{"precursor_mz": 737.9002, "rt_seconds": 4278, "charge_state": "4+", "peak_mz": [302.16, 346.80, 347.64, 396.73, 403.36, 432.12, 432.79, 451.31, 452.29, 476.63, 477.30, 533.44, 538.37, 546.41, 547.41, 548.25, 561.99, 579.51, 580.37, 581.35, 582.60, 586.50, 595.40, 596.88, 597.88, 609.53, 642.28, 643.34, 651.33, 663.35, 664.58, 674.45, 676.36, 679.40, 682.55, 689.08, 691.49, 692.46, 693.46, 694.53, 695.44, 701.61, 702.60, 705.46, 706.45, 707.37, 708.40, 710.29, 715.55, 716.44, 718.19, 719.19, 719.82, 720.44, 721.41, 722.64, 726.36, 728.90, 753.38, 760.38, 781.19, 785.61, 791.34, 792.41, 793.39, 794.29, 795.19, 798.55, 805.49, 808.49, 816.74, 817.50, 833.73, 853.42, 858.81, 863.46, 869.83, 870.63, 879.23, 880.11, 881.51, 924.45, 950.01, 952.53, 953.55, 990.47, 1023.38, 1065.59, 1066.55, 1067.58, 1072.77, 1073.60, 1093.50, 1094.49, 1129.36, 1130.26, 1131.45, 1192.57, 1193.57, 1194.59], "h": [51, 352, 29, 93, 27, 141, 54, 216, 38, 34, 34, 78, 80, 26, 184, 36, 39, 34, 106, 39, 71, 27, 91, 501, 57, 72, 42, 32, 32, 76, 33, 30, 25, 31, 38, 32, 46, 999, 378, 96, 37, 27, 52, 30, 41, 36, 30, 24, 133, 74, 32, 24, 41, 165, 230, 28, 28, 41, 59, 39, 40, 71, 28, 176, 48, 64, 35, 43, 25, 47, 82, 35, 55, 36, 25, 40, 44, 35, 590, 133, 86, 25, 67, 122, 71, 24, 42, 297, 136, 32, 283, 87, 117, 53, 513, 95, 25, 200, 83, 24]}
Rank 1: (+304.21)-ADSDVADDVPVAQETVQVIPGSK(+304.21)
Reliability: 99%
Modifications: a TMTpro tag on the N-terminus and a TMTpro tag on K23; Formula: C115[13C]14H212N28[15N]4O45; Calculated mass: 2947.5635 Da; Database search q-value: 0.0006; Protein match: Oxysterol-binding protein-related protein 2 (OSBPL2, Q9H1P3); Organism: Homo sapiens; Neutral mass: 2947.572 Da
Peaks accounted for: {"346.80": "y4++", "396.73": "b5++", "451.31": "y1", "452.29": "y1 isotope", "538.37": "y2", "547.41": "b8++", "595.40": "y3", "596.88": "b9++", "674.45": "y4-H2O", "692.46": "y4", "693.46": "y4 isotope", "721.41": "b12-H2O++", "792.41": "b5", "793.39": "b5 isotope", "805.49": "y5", "863.46": "b6", "879.23": "y14++", "1072.77": "b18++", "1093.50": "b8", "1094.49": "b8 isotope", "1129.36": "b19++", "1192.57": "b9", "1193.57": "b9 isotope"}

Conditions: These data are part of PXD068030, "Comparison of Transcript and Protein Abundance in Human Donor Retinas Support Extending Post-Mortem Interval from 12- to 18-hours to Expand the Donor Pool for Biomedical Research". The analysed material came from Homo sapiens. Recorded for this sample: material: retina (macular punch inferior to fovea); mixed in multiplex: post-mortem interval 12 h and 18 h, 7 donors; fraction: high pH fraction 20% acetonitrile. Protease for the digest: trypsin. Fragmentation: CID; instrument: Orbitrap Eclipse. The fragment scans are low resolution (about ±0.5 m/z).